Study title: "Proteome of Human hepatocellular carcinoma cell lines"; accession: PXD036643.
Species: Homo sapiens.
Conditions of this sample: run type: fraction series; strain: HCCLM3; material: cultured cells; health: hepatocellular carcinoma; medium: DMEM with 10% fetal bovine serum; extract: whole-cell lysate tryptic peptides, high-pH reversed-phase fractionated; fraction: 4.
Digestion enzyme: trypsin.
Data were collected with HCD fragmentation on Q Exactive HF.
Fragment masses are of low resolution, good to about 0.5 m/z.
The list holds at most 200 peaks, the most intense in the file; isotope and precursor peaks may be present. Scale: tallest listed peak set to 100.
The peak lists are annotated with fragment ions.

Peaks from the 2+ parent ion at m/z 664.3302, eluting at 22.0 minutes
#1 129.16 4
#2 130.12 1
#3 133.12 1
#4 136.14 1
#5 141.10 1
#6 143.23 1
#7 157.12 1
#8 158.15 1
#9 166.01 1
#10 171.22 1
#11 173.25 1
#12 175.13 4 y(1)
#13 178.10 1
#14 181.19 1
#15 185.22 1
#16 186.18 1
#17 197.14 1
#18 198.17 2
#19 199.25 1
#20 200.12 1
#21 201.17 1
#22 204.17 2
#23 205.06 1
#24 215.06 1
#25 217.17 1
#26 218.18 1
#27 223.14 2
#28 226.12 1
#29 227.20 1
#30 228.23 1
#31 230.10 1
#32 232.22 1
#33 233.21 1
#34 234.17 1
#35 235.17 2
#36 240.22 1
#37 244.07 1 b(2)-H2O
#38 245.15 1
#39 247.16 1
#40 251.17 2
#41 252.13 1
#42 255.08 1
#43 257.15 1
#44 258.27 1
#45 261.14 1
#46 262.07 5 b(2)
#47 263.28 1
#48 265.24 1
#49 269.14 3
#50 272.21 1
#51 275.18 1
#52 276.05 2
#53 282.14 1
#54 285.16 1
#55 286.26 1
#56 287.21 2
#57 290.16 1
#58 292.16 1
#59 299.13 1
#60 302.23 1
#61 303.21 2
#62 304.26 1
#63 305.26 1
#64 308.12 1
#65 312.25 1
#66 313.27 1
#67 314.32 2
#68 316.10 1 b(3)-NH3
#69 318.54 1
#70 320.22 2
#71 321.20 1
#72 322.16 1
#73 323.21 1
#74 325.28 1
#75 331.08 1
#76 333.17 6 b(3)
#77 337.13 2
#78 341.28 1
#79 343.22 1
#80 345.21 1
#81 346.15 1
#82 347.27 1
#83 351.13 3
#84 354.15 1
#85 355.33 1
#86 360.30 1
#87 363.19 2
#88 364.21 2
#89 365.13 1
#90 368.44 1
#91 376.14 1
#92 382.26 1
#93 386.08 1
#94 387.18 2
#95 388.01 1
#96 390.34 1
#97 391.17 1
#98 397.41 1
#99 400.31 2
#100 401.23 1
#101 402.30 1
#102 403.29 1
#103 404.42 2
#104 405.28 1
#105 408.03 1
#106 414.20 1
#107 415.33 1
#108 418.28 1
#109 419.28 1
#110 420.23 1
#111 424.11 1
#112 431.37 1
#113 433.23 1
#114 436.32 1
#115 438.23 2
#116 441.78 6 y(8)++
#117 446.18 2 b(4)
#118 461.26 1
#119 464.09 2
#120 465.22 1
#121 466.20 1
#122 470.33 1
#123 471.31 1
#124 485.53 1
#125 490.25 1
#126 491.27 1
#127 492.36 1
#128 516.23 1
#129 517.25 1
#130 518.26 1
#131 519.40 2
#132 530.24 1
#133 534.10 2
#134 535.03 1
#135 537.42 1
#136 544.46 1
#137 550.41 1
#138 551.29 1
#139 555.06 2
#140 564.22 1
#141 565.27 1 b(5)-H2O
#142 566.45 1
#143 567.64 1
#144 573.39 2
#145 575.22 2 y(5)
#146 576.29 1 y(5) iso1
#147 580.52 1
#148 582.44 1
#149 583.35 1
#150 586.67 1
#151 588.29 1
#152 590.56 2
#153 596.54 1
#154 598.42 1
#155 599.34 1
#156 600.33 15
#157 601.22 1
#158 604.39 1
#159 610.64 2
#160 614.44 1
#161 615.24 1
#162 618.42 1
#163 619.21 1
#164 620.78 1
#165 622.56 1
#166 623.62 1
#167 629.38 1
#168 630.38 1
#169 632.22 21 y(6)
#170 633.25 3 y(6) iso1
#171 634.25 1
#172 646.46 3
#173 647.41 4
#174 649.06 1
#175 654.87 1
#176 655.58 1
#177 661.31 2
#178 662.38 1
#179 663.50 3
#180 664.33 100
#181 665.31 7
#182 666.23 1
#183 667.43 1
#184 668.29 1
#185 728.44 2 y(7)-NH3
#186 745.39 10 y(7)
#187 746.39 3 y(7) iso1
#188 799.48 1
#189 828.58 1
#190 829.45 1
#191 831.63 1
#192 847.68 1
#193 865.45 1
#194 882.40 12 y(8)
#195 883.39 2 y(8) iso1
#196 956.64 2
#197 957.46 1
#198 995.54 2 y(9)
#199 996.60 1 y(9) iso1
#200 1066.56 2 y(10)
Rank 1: M(ox)NALHLGSQANR (0.99)
PTMs: oxidation on M1
Formula: C53H90N20O18S
Explained intensity: 21%
Source protein: Glucose-6-phosphate 1-dehydrogenase (G6PD, P11413)
Protein positions: 125-136
Precursor neutral mass: 1326.646 Da
Cleavage: one end was not made by the enzyme
Order not fixed by the main ion series: M1-N2, S8-N11